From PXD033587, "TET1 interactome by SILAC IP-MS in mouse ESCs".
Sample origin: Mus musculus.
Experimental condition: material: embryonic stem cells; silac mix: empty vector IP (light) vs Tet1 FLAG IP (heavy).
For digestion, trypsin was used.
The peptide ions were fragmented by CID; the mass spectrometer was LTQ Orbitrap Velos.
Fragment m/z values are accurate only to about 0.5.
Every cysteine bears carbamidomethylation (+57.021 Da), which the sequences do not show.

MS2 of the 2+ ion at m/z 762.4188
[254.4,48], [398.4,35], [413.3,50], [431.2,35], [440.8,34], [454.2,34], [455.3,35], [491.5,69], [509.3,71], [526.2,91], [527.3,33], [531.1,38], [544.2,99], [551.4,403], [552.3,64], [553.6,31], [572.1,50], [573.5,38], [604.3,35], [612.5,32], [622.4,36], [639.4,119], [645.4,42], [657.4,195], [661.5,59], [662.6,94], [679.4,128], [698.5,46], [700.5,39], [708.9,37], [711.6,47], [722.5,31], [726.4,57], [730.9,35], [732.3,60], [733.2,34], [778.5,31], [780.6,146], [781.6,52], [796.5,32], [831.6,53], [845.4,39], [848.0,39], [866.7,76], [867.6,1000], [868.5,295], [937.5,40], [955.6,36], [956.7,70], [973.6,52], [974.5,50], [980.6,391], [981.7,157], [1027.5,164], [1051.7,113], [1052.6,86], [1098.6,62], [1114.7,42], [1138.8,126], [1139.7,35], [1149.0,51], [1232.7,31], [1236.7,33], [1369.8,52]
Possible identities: {"LSGQSAISTQPEAVK(+8.01)": 0.99}
Mods: a heavy SILAC label on K15; Monoisotopic mass: 1522.8082 Da; Precursor error: +9.7 ppm; Share of listed intensity explained: 70%; Cleavages seen: 10 of 14; Organism: Mus musculus; Precursor neutral mass: 1522.823 Da
Annotated peaks:
| m/z | ion |
|---|---|
| 254.4 | y2 |
| 454.2 | y4 |
| 455.3 | b5-H2O |
| 526.2 | b6-H2O |
| 544.2 | b6 |
| 551.4 | y5 |
| 552.3 | y5 M+1 |
| 639.4 | b7-H2O |
| 657.4 | b7 |
| 661.5 | y6-H2O |
| 662.6 | y13^2+ or y6-NH3 |
| 679.4 | y6 |
| 726.4 | b8-H2O |
| 780.6 | y7 |
| 781.6 | y7 M+1 |
| 845.4 | b9 |
| 867.6 | y8 |
| 868.5 | y8 M+1 |
| 955.6 | b10-H2O |
| 956.7 | b10-NH3 |
| 973.6 | b10 |
| 980.6 | y9 |
| 981.7 | y9 M+1 |
| 1051.7 | y10 |
| 1138.8 | y11 |
| 1139.7 | y11 M+1 |
| 1369.8 | b14 |